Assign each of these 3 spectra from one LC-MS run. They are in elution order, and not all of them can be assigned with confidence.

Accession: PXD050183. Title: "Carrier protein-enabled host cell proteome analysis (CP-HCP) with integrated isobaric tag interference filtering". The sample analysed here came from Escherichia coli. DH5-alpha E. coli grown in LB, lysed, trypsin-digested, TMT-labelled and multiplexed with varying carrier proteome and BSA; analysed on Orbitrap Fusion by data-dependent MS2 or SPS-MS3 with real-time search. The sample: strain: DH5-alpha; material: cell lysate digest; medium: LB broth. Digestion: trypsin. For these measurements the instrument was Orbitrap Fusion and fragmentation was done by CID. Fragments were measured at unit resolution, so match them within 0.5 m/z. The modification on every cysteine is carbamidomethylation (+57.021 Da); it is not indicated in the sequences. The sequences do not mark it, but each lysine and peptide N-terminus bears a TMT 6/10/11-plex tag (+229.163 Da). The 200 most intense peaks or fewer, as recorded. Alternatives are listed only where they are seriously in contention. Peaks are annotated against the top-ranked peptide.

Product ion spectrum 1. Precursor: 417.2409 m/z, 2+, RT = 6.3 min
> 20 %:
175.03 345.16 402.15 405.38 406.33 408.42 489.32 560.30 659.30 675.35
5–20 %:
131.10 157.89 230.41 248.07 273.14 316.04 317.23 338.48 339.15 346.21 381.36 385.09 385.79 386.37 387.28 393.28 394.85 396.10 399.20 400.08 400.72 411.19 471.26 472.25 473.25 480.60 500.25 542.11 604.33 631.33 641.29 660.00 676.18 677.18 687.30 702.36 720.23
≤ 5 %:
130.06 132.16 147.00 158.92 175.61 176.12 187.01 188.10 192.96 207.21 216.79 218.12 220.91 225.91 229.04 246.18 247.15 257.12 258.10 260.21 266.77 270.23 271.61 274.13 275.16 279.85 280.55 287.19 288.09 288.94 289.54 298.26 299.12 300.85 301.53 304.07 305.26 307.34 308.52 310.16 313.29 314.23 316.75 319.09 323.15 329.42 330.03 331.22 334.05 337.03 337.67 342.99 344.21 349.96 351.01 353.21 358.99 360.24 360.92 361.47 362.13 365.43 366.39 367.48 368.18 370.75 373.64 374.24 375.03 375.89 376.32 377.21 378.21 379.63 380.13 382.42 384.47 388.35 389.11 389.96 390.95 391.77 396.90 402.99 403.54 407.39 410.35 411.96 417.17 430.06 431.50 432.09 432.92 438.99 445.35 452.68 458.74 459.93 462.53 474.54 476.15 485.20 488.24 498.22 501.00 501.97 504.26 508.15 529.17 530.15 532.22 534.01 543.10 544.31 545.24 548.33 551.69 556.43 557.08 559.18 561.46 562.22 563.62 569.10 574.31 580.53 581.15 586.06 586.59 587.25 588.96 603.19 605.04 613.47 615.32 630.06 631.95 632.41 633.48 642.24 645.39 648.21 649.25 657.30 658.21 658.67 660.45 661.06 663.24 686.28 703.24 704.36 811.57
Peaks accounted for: nothing assigned
Possible identities: not identified

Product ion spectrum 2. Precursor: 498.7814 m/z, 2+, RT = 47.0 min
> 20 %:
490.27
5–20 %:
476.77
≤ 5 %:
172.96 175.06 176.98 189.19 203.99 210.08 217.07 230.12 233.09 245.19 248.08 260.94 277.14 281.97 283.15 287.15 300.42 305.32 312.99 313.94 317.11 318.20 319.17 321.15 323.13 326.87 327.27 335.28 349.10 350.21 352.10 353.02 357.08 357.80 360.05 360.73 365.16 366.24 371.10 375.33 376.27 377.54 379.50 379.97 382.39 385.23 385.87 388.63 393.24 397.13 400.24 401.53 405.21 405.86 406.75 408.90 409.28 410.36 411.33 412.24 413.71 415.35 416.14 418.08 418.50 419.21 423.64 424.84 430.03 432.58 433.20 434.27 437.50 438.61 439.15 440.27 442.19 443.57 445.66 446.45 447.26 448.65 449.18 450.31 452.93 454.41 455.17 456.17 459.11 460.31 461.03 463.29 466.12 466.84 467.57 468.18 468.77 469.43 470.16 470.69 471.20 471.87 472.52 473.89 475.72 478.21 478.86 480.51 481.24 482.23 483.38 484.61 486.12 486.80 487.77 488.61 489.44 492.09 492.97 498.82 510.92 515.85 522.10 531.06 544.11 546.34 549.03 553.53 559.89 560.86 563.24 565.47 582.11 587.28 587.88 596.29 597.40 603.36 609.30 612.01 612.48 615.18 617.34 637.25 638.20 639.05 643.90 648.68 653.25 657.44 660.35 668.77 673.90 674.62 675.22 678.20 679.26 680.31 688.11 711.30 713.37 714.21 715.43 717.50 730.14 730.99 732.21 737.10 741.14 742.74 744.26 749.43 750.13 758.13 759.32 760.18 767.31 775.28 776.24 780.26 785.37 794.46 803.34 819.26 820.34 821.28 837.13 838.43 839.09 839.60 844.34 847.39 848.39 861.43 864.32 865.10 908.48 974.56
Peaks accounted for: nothing assigned
Possible identities: no peptide assigned

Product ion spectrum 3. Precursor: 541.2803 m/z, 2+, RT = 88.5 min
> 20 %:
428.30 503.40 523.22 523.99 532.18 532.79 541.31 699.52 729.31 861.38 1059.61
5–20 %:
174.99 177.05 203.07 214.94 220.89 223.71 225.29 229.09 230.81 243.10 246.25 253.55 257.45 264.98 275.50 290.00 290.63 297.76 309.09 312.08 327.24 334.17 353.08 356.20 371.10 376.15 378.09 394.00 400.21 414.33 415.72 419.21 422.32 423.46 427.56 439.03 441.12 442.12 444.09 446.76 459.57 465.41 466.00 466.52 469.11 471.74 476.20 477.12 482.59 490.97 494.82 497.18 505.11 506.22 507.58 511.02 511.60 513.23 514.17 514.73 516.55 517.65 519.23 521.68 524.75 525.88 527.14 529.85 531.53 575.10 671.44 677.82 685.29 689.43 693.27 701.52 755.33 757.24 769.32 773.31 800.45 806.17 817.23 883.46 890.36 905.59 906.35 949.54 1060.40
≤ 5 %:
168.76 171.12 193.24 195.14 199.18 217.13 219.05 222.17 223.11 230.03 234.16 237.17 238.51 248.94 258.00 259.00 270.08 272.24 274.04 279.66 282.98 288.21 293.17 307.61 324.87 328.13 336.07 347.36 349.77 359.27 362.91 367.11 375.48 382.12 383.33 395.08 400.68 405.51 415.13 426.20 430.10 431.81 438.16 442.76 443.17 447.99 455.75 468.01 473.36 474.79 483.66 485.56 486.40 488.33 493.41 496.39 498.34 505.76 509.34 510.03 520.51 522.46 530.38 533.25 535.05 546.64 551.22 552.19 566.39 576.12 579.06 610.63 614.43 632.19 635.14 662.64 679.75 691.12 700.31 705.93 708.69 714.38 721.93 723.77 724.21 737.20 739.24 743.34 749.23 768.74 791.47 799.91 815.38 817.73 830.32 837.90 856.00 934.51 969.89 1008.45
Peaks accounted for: nothing assigned
Possible identities: unidentified